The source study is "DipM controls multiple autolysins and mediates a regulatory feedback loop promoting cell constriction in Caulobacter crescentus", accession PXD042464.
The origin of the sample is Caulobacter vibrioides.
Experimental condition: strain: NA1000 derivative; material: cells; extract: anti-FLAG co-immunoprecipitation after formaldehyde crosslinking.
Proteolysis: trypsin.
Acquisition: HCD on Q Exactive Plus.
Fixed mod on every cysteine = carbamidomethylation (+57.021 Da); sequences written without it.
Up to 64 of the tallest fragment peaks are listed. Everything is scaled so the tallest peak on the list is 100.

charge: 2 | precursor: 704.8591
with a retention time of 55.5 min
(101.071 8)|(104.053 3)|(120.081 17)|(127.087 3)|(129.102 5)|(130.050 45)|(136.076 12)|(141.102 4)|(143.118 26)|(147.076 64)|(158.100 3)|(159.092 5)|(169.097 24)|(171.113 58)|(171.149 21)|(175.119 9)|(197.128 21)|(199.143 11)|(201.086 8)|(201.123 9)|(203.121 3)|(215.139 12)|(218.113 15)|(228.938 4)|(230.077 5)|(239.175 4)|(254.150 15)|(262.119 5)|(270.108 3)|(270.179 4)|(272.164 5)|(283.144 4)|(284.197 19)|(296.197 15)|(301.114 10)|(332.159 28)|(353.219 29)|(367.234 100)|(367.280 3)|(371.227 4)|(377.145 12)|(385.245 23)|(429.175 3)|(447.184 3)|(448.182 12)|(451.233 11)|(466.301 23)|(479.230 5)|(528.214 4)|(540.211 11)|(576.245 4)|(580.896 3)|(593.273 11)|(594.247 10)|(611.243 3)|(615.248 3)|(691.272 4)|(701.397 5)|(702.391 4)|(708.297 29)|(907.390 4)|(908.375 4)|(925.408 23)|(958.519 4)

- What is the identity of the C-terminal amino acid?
  Residue: glutamine (Q).

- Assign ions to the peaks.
  147.076 = y1 +Q; 218.113 = y2 +A; 447.184 = y4 +ND; 594.247 = y5 +F; 925.408 = y8 +PAY; 171.113 = b2 +AV; 284.197 = b3 +I; 385.245 = b4 +T; 130.050 = y1-17; 201.086 = y2-17; 429.175 = y4-18; 576.245 = y5-18; 907.390 = y8-18; 908.375 = y8-17; 367.234 = b4-18; 466.301 = b5-18; 143.118 = a2; 141.102 = internal-PA-28; 169.097 = internal-PA; 197.128 = internal-VP; 201.123 = internal-TV; 215.139 = internal-IT; 230.077 = internal-ND; 262.119 = internal-FN; 301.114 = internal-NDA; 332.159 = internal-PAY; 377.145 = internal-FND; 448.182 = internal-FNDA; 479.230 = internal-PAYF; 540.211 = internal-YFND; 593.273 = internal-PAYFN; 708.297 = internal-PAYFND; 101.071 = imm. Q; 120.081 = imm. F; 136.076 = imm. Y

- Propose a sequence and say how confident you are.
  AVITVPAYFNDAQ
Match confidence: confident
Lower-ranked matches: none

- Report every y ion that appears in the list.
  y1, y2, y4, y5 and y8.

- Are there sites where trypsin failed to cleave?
  There are none.